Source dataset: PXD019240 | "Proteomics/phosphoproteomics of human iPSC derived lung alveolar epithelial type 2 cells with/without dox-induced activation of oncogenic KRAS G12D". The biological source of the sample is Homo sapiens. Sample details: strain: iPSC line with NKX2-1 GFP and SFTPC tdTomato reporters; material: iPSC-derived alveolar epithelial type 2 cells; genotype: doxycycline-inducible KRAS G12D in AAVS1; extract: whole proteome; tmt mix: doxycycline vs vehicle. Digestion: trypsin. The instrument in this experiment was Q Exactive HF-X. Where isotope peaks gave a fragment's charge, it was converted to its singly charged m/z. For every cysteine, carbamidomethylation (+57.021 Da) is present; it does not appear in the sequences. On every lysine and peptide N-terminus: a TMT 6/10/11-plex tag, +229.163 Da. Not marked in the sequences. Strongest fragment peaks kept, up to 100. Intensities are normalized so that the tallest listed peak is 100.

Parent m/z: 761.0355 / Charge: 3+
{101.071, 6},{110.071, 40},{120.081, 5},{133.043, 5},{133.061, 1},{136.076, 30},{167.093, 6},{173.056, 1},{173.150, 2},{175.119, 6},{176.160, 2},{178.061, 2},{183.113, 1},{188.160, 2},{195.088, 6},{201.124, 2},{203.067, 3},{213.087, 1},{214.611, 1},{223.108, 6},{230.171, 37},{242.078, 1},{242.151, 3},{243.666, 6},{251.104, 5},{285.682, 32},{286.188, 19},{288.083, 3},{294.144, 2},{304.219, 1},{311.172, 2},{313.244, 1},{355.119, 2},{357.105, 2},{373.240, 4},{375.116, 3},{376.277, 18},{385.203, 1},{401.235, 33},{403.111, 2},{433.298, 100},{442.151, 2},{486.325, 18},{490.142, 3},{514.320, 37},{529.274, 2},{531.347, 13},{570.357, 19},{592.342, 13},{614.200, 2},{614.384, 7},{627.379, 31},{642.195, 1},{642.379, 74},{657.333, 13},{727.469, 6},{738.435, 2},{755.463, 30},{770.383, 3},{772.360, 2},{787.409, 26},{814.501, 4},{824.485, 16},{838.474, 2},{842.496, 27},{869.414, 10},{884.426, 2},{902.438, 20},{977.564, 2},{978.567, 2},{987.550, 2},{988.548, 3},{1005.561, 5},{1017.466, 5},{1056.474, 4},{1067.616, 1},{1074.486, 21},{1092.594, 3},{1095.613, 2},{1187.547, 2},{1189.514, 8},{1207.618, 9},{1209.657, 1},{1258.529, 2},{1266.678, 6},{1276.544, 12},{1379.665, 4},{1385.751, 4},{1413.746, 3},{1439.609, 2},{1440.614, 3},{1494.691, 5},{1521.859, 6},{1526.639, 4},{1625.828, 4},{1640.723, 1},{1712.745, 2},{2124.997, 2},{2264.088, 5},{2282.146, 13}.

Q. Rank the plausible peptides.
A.
  GNIQLSYSDGDDCGHGK	99%

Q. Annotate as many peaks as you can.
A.
101.071 immonium Q
110.071 immonium H
133.043 immonium C(cam)
136.076 immonium Y
167.093 int(GH-CO)
173.056 int(DG)
183.113 int(LS-H2O)
195.088 int(GH)
201.124 int(LS)
203.067 int(SD)
223.108 int(SY-CO)
230.171 cleaved tag
242.151 int(IQ)
251.104 int(SY)
285.682 y3^2
288.083 int(DGD)
355.119 int(CGH)
373.240 a2
375.116 int(SDGD)
376.277 y1
401.235 b2
403.111 int(DGDD)
433.298 y2
486.325 a3
514.320 b3
570.357 y3
614.384 a4
627.379 y4
642.379 b4
727.469 a5
738.435 b5-NH3
755.463 b5
770.383 y5-NH3
787.409 y5
814.501 a6
824.485 b6-H2O
842.496 b6
884.426 y6-H2O
902.438 y6
977.564 a7
978.567 a7+i
987.550 b7-H2O
988.548 b7-H2O+i
1005.561 b7
1017.466 y7
1056.474 y8-H2O
1074.486 y8
1092.594 b8
1189.514 y9
1207.618 b9
1258.529 y10-H2O
1276.544 y10
1379.665 b11
1439.609 y11
1440.614 y11+i
1494.691 b12
1526.639 y12